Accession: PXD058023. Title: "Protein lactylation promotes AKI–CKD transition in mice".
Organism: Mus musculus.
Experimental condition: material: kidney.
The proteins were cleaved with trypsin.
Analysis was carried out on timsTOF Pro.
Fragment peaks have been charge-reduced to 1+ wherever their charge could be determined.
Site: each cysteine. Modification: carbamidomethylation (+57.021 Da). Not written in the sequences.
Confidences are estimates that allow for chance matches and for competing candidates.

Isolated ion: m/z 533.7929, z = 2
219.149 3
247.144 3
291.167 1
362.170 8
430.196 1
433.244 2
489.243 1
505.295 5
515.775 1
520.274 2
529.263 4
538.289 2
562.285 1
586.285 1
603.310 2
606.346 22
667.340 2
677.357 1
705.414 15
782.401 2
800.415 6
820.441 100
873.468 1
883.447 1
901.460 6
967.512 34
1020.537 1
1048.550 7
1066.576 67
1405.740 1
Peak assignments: 291.167 y3 +GSK | 505.295 y4 +K[hydroxyisobutyryl] | 606.346 y5 +T | 705.414 y6 +V | 820.441 y7 +D | 967.512 y8 +F | 247.144 b2 +VF | 362.170 b3 +D | 562.285 b5 +VT | 219.149 a2 | 1066.576 prec
Peptide call: VFDVTK[hydroxyisobutyryl]GSK (90%)
Mods: hydroxyisobutyrylation on K6 | Molecular formula: C48H79N11O16 | Calculated mass: 1065.5706 Da | Mass error: +0.6 ppm | Protein match: Membrane-associated progesterone receptor component 2 (Pgrmc2, Q80UU9) | Neutral mass: 1065.571 Da | Order taken from the database: G7-K9